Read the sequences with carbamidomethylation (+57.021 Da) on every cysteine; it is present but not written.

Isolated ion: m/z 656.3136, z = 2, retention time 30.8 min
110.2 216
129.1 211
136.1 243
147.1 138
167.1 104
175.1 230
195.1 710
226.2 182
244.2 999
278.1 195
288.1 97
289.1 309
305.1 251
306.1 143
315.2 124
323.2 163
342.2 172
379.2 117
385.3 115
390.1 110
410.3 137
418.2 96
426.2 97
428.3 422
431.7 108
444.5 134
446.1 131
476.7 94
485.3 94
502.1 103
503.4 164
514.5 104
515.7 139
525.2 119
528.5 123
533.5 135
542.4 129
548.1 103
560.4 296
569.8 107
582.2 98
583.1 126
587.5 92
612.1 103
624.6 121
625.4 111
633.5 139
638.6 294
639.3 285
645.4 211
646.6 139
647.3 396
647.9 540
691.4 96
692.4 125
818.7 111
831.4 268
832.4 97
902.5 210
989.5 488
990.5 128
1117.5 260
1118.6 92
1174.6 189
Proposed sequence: HGQSAWNLENR
Assignment confidence: 99%
Other contenders: none
Molecular formula: C55H82N20O18
Matched intensity: 37%
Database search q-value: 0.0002
Precursor neutral mass: 1310.613 Da
Fragment ions: 167.1 [a2+] | 175.1 [y1+] | 195.1 [b2+] | 289.1 [y2+] | 305.1 [b3-H2O+] | 323.2 [b3+] | 410.3 [b4+] | 418.2 [y3+] | 639.3 [a6+] | 645.4 [y5+] | 647.3 [precursor-H2O++] | 831.4 [y6+] | 832.4 [y6+ isotope] | 902.5 [y7+] | 989.5 [y8+] | 990.5 [y8+ isotope] | 1117.5 [y9+] | 1118.6 [y9+ isotope] | 1174.6 [y10+]

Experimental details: Species listed for the study: Rhizobium sp. Leaf68 and Sphingomonas sp. Leaf257. Peptides were produced with trypsin as the protease. MS2 spectra: HCD, acquired on Orbitrap Fusion. Fragment tolerance: 0.5 m/z.